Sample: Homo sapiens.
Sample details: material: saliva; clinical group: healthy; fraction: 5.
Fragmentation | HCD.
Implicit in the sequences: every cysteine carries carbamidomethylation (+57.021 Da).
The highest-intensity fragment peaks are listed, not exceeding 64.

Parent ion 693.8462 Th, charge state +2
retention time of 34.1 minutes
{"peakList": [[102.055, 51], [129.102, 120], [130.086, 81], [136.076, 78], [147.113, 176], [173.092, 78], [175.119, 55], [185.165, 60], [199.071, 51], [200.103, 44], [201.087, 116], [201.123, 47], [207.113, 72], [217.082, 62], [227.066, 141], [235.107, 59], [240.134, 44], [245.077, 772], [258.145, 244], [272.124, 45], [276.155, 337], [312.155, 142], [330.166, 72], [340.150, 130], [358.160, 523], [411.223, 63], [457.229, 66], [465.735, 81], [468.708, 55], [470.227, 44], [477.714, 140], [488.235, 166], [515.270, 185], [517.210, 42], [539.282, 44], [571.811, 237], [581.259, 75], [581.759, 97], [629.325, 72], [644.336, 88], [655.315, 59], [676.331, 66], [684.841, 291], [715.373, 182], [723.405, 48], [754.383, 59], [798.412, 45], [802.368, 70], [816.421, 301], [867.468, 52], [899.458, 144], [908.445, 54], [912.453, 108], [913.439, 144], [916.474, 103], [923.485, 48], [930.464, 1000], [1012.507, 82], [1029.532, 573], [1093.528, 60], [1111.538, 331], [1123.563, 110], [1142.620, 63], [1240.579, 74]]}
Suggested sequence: EDIVNTARPDEK, probability 0.99
PTMs: none
Formula: C57H95N17O23
Theoretical neutral mass: 1385.6787 Da
Mass error: -0.6 ppm
Share of listed intensity explained: 78%
Bond coverage: 10 of 11
From protein: Alpha-actinin-4 (ACTN4, O43707)
Organism: Homo sapiens
Ions assigned: y8 (930.464), b2 (245.077), y9 (1029.532), b3 (358.160), y2 (276.155), b10 (1111.538), y7 (816.421), precursor-H2O^2+ (684.841), y2-H2O (258.145), y10^2+ (571.811), y9^2+ (515.270), y6 (715.373), y1 (147.113), y4 (488.235), b8 (899.458), y8-NH3 (913.439), b2-H2O (227.066), b3-H2O (340.150), y1-H2O (129.102), y8-H2O (912.453), y5 (644.336), y9-NH3 (1012.507), y8^2+ (465.735), y1-NH3 (130.086), int(TA) (173.092), b11 (1240.579), a3 (330.166), y11^2+ (629.325), b4 (457.229), y10 (1142.620), a2 (217.082), b10-H2O (1093.528), a1 (102.055), y7-H2O (798.412), y4-H2O (470.227)